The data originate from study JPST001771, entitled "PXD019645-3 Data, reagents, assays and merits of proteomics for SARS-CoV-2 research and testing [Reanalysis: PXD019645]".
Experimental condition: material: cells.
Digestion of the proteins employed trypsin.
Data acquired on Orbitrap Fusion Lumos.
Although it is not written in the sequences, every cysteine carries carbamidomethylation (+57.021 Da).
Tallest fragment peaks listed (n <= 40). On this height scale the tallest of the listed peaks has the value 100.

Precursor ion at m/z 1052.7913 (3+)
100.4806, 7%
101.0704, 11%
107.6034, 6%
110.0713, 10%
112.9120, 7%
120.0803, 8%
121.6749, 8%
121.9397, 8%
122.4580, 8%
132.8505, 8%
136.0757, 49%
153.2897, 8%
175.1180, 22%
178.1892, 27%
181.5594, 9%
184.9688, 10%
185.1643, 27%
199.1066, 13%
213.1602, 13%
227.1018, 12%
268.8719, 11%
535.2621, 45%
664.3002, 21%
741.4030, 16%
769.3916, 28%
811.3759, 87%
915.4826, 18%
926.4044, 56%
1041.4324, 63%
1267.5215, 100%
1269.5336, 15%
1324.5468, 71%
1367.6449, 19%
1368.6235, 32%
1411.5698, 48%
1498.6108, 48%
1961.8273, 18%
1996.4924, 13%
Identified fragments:
y1 175.1180
y4 535.2621
y5 664.3002
y6 811.3759
y7 926.4044
y8 1041.4324
y10 1267.5215
y11 1324.5468
y12 1411.5698
y13 1498.6108
b2 213.1602
b6 769.3916
b12 1367.6449
a2 185.1643
a6 741.4030
int(PE-CO) 199.1066
int(PE) 227.1018
Imm-Q 101.0704
Imm-H 110.0713
Imm-F 120.0803
Imm-Y 136.0757
Possible sequences: {"IVQQYHPSNNGEYQSSGPEDDFESCLR": 0.99}
Mods: only the fixed ones
Elemental formula: C133H194N38O50S
Theoretical neutral mass: 3155.3527 Da
Error: -0.2 ppm
Explained intensity: 78%
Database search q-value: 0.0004
Order not fixed by the main ion series: I1-V2, Q3-H6, P7-E12, Y13-Q14, P18-E19, S24-L26